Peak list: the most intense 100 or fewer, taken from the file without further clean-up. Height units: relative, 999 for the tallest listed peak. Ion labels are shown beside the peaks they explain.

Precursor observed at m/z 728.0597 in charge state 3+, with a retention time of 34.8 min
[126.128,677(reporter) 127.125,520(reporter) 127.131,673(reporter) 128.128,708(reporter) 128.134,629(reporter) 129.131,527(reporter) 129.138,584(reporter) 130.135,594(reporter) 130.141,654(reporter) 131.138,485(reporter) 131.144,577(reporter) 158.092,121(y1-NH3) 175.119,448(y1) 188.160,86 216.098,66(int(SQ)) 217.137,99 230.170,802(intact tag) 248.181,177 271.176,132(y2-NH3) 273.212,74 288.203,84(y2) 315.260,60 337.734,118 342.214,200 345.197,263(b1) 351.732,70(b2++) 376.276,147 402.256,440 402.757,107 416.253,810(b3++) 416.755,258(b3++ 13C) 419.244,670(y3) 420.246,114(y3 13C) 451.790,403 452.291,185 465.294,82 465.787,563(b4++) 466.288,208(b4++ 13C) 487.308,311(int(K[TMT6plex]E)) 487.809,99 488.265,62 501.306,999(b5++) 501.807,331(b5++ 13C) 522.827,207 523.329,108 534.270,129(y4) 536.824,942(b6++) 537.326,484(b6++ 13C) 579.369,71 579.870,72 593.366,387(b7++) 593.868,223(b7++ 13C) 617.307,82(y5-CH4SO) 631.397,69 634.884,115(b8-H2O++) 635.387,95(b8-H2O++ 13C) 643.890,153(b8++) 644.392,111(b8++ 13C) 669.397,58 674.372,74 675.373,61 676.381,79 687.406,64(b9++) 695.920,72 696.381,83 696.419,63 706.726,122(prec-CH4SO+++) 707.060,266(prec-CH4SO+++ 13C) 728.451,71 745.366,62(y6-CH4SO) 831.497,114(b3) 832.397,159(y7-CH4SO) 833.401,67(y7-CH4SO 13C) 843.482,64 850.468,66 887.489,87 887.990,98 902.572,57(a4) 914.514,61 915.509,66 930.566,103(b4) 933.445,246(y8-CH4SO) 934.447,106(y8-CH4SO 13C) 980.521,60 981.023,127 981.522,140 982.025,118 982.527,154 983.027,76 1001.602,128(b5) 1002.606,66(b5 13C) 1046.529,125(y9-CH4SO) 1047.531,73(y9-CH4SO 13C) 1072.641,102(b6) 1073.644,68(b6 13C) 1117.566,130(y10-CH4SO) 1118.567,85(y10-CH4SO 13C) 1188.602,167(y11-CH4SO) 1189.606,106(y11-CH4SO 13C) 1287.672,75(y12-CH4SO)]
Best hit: [TMT6plex]-DK[TMT6plex]EVAALTSQM[Oxidation]DMLR (99%)
Modified residues: a TMT 6/10/11-plex tag on the N-terminus, a TMT 6/10/11-plex tag on K2 and oxidation on M11
Calculated monoisotopic mass: 2181.1539 Da
Bond coverage: 13 of 14
Protein: CAP-Gly domain-containing linker protein 2 (Clip2, O55156)
Taxon: Rattus norvegicus
Residues whose order the peaks leave open: Q10-M11

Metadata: Biological source: Rattus norvegicus. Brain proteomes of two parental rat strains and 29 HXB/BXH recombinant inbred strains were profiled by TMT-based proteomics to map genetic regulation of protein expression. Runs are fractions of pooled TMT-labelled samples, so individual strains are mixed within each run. Sample conditions: material: whole brain. Proteins were cut into peptides with trypsin. Run on Orbitrap Fusion, fragmented with HCD.